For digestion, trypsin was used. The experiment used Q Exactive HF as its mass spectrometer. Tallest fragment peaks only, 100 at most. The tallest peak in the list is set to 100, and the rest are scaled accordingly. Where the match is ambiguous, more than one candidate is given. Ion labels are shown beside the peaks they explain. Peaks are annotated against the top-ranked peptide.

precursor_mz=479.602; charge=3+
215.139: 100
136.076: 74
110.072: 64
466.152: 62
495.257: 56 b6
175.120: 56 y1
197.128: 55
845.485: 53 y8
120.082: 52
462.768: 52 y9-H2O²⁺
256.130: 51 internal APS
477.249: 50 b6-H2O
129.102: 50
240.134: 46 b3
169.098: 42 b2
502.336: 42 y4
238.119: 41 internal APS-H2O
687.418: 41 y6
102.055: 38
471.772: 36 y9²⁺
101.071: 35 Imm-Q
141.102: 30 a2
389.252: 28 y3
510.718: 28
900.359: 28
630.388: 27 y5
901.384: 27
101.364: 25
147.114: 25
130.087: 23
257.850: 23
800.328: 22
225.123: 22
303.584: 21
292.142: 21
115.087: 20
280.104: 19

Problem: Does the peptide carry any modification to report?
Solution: No reportable modification.

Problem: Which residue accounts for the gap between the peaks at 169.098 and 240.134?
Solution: A residue mass of 71.037, that of alanine (A), matches the observed gap of 71.036.

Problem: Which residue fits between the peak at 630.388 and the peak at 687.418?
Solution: Gap of 57.030 observed, consistent with residue mass 57.021 for glycine (G).

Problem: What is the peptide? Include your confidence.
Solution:
* PAAPSAPGTGQLTLR, 99%

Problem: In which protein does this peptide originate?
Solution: Synaptic vesicle membrane protein VAT-1 homolog (VAT1, F1MUP9), residues 77 to 91.

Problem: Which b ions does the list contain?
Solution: b2, b3 and b6.

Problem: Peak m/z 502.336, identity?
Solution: The peak at m/z 502.336 is the ion y4, which here means the last 4 residues (LTLR), charge 1+.

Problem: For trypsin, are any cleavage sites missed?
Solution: None were missed.